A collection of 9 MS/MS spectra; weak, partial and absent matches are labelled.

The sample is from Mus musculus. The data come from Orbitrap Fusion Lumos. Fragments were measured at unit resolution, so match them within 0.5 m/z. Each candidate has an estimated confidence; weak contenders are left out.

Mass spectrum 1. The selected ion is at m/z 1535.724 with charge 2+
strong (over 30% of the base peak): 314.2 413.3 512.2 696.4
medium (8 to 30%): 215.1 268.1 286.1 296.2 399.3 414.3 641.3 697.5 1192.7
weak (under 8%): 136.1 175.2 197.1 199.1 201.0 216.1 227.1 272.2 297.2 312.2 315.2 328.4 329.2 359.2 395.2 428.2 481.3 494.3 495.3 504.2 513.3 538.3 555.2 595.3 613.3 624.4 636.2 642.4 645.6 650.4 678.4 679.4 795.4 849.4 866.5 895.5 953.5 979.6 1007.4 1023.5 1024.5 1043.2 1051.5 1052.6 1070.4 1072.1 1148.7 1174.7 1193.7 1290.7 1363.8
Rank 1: (ac)-ATVVVEATEPEPSGSIGNPAASTS(ph)PSLSHR
Est. probability: 0.85
Other possibilities: (ac)-ATVVVEATEPEPSGSIGNPAAS(ph)TSPSLSHR (0.05)
The doubt is over which residue is modified.
Fragment ions for the first candidate: 175.2 y1, 312.2 y2, 399.3 y3, 512.2 y4, 696.4 y6, 1051.5 y9, 1290.7 y12, 215.1 b2, 314.2 b3, 413.3 b4, 641.3 b6, 678.4 y6-H2O, 866.5 y8-H3PO4, 953.5 y9-H3PO4, 1024.5 y10-H3PO4, 1192.7 y12-H3PO4, 1363.8 y14-H3PO4, 197.1 b2-H2O, 296.2 b3-H2O, 395.2 b4-H2O, 795.4 b8-H2O, 286.1 a3, 613.3 a6, 414.3 b4 iso1, 513.3 y4 iso1, 642.4 b6 iso1, 697.5 y6 iso1

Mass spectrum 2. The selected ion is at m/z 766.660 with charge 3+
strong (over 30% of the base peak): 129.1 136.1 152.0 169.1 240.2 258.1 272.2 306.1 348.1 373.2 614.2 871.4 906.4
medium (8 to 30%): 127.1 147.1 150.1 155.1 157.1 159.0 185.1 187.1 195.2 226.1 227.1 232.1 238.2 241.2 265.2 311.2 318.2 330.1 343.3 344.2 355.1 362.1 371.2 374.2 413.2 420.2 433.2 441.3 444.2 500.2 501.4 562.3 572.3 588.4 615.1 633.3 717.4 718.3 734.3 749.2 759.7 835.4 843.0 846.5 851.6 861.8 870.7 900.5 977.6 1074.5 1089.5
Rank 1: VSALAGPSS(ph)DDENEEESKPEK
Est. probability: 0.60
Other possibilities: VSALAGPS(ph)SDDENEEESKPEK (0.35)
The doubt is over which residue is modified.
Fragment ions for the first candidate: 147.1 y1, 373.2 y3, 588.4 y5, 717.4 y6, 846.5 y7, 1089.5 y9, 900.5 y15^2+, 187.1 b2, 258.1 b3, 371.2 b4, 129.1 y1-H2O, 355.1 y3-H2O, 169.1 b2-H2O, 240.2 b3-H2O, 159.0 a2, 343.3 a4, 851.6 y15-H3PO4^2+ or y14^2+, 734.3 precursor-H3PO4^3+, 374.2 y3 iso1

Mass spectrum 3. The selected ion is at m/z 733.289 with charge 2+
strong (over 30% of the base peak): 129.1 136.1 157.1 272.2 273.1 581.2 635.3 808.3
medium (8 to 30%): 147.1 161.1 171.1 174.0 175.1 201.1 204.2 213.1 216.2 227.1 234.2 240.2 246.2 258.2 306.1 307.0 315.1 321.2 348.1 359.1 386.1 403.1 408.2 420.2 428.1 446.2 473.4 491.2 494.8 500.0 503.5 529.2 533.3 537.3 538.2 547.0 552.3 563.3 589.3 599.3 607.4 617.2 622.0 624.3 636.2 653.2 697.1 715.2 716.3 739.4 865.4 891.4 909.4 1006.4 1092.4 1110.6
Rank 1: GVTSNTS(ph)DSESSSK
Est. probability: 0.45
Other possibilities: GVTSNT(ph)SDSESSSK (0.25); GVT(ph)SNTSDSESSSK (0.20); GVTS(ph)NTSDSESSSK (0.10)
The doubt is over which residue is modified.
Fragment ions for the first candidate: 147.1 y1, 234.2 y2, 321.2 y3, 408.2 y4, 537.3 y5, 624.3 y6, 739.4 y7, 157.1 b2, 258.2 b3, 216.2 y2-H2O, 808.3 y8-H3PO4, 909.4 y9-H3PO4, 1110.6 y11-H3PO4, 240.2 b3-H2O, 129.1 a2

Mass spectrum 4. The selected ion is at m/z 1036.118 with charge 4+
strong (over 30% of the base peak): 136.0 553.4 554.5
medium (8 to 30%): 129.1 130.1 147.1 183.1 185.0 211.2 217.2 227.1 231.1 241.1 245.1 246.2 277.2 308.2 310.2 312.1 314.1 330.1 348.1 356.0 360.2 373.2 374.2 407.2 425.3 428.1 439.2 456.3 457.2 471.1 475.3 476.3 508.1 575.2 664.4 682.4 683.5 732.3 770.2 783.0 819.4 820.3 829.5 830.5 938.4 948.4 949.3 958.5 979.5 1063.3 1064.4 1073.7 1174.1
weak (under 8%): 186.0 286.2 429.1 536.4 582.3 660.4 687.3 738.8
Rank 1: unknown

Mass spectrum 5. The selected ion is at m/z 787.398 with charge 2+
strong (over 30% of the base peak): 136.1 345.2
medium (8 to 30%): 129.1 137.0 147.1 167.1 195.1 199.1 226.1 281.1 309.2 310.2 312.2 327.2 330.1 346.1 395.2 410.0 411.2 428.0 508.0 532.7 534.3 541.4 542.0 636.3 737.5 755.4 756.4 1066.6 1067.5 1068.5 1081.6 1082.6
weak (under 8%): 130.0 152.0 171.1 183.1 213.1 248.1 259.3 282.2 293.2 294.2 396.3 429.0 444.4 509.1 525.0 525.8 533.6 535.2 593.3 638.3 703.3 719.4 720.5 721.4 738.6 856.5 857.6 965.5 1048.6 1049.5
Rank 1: LS(ph)PDPQTPTLVPTK
Est. probability: 0.99
Other possibilities: none
Fragment ions: 147.1 y1, 248.1 y2, 345.2 y3, 444.4 y4, 755.4 y7, 856.5 y8, 1081.6 y10, 541.4 y10^2+, 281.1 b2, 129.1 y1-H2O, 327.2 y3-H2O, 737.5 y7-H2O, 183.1 b2-H3PO4, 395.2 b4-H3PO4, 721.4 b7-H3PO4, 396.3 b4-H3PO4 iso1, 756.4 y7 iso1, 857.6 y8 iso1, 1082.6 y10 iso1

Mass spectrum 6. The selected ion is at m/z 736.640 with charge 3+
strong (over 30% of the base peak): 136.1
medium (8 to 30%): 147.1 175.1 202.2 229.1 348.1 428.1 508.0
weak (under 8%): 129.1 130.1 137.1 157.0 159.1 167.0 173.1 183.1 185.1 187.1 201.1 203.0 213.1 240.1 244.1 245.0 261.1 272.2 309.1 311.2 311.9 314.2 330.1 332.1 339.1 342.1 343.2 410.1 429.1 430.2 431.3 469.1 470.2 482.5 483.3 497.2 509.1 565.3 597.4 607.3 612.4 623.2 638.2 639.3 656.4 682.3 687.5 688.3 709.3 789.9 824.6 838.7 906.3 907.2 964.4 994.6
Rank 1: SNYS(ph)GSQLSLHEDLS(ph)PWK
Est. probability: 0.60
Other possibilities: SNYSGSQLS(ph)LHEDLS(ph)PWK (0.20); SNYSGS(ph)QLSLHEDLS(ph)PWK (0.20)
The doubt is over which residue is modified.
Fragment ions for the first candidate: 147.1 y1, 430.2 y3, 202.2 b2, 612.4 y5-H3PO4, 508.0 y13-H3PO4^3+, 789.9 y14-H3PO4^2+, 348.1 b3-NH3, 136.1 imm(Y), 159.1 imm(W)

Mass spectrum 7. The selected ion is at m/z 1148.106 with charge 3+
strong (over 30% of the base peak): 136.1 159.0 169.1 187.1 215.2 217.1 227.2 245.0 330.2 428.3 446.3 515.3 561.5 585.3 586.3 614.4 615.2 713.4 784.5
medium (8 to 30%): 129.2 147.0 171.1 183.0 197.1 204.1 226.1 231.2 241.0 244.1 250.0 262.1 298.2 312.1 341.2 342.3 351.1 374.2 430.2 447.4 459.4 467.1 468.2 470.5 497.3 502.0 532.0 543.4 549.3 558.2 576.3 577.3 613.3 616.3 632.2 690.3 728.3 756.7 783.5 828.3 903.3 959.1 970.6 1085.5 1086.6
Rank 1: no peptide assigned

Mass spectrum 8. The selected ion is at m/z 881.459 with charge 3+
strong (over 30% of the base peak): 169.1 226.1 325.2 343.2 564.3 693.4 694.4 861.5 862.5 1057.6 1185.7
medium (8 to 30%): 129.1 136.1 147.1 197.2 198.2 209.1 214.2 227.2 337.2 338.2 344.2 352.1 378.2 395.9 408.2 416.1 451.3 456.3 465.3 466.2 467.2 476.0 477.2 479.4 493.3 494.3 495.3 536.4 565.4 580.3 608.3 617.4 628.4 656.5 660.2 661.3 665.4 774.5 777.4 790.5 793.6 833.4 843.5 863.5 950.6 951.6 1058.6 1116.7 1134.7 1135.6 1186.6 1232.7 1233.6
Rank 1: LLEHAEPAPVQPQPSS(ph)PQTVLPVK
Est. probability: 0.80
Other possibilities: LLEHAEPAPVQPQPSSPQT(ph)VLPVK (0.15)
The doubt is over which residue is modified.
Fragment ions for the first candidate: 147.1 y1, 343.2 y3, 456.3 y4, 656.5 y6, 1135.6 y10, 1232.7 y11, 793.6 y14^2+, 493.3 b4, 564.3 b5, 693.4 b6, 790.5 b7, 395.9 b7^2+, 861.5 b8, 1057.6 b10, 1185.7 b11, 129.1 y1-H2O, 325.2 y3-H2O, 950.6 y9-H3PO4, 476.0 y9-H3PO4^2+, 1134.7 y11-H3PO4, 209.1 b2-H2O, 465.3 a4, 536.4 a5, 665.4 a6, 338.2 b3-H2O or b6-H2O^2+, 494.3 b4 iso1, 565.4 b5 iso1, 694.4 b6 iso1, 862.5 b8 iso1, 951.6 y9-H3PO4 iso1, 1058.6 b10 iso1, 1186.6 b11 iso1, 1233.6 y11 iso1

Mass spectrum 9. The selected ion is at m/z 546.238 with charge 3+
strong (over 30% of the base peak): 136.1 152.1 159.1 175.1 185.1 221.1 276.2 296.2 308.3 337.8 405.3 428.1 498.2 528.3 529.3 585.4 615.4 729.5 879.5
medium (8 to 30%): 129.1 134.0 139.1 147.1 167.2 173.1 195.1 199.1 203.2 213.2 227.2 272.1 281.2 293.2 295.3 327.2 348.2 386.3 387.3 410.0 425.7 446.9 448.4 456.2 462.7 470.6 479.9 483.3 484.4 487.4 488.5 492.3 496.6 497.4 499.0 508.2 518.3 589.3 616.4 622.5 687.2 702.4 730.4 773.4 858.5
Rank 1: S(ph)PEFTHENPLETR
Est. probability: 0.90
Other possibilities: SPEFT(ph)HENPLETR (0.10)
The doubt is over which residue is modified.
Fragment ions for the first candidate: 175.1 y1, 276.2 y2, 405.3 y3, 203.2 y3^2+, 518.3 y4, 615.4 y5, 308.3 y5^2+, 729.5 y6, 858.5 y7, 498.2 y8^2+, 622.5 y10^2+, 687.2 y11^2+, 167.2 b2-H3PO4, 296.2 b3-H3PO4, 616.4 y5 iso1, 730.4 y6 iso1